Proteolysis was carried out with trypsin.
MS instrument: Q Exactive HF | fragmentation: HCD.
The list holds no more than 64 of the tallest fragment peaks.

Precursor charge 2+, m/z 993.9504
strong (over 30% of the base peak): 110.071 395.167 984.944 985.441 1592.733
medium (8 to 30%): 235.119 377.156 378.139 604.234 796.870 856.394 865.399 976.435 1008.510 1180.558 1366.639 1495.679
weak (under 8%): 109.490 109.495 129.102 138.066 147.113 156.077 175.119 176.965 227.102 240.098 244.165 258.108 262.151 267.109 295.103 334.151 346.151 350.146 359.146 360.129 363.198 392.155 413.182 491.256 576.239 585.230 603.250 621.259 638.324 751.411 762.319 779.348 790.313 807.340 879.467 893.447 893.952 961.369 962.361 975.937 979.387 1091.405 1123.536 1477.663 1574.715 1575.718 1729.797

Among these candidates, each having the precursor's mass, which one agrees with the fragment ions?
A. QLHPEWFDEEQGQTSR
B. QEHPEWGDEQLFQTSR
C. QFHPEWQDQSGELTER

B, that is, QEHPEWGDEQLFQTSR. The counts of b and y ions that match are 4 for A, 21 for B and 4 for C.

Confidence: 99%
Ions assigned: imm(H) = 110.07, y1+ = 175.12, int PE = 227.10, int HP = 235.12, b2-H2O+ = 240.10, b2+ = 258.11, y2+ = 262.15, int EH = 267.11, y3+ = 363.20, b3-H2O+ = 377.16, b3-NH3+ = 378.14, b3+ = 395.17, int PEW = 413.18, y4+ = 491.26, int PEWGD = 585.23, b5-H2O+ = 603.25, b5-NH3+ = 604.23, b5+ = 621.26, y5+ = 638.32, y6+ = 751.41, a6+ = 779.35, b6-NH3+ = 790.31, y13++ = 796.87, b6+ = 807.34, y14-H2O++ = 856.39, y14++ = 865.40, y7+ = 879.47, b8-NH3+ = 962.36, b8+ = 979.39, precursor-H2O++ = 984.94, precursor-NH3++ = 985.44, y8+ = 1008.51, b9-NH3+ = 1091.41, y9+ = 1123.54, y10+ = 1180.56, y11+ = 1366.64, y12-H2O+ = 1477.66, y12+ = 1495.68, y13-H2O+ = 1574.72, y13-NH3+ = 1575.72, y13+ = 1592.73, y14+ = 1729.80